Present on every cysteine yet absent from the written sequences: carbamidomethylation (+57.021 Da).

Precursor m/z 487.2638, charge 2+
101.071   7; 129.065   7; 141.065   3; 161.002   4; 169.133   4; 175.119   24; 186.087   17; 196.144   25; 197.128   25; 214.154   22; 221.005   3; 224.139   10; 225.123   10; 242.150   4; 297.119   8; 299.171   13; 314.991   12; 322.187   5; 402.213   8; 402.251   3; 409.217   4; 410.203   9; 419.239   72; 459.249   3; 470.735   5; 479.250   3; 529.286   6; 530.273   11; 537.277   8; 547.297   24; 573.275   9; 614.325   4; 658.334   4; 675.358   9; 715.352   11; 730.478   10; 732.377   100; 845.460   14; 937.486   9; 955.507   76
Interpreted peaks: y6 (732.377), y3 (419.239), y1 (175.119), y4 (547.297), a2 (214.154), internal-GQ (186.087), y7 (845.460), b3 (299.171), y6-NH3 (715.352), y4-NH3 (530.273), b2-NH3 (225.123), b2-H2O (224.139), b4-NH3 (410.203), y5 (675.358), b5-H2O (537.277), y3-NH3 (402.213), a1 (101.071), y4-H2O (529.286), y2 (322.187), y5-NH3 (658.334), b2 (242.150), b4-H2O (409.217)
Best match: QLGQQPFR, firm
Modifications: none; Elemental formula: C43H68N14O12; Calculated mass: 972.5141 Da; Error: -1.1 ppm; Intensity explained: 65%; Bond coverage: 7 of 7; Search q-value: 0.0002; Order not fixed by the main ion series: none

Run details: For digestion, trypsin was used. MS instrument: Orbitrap Fusion Lumos.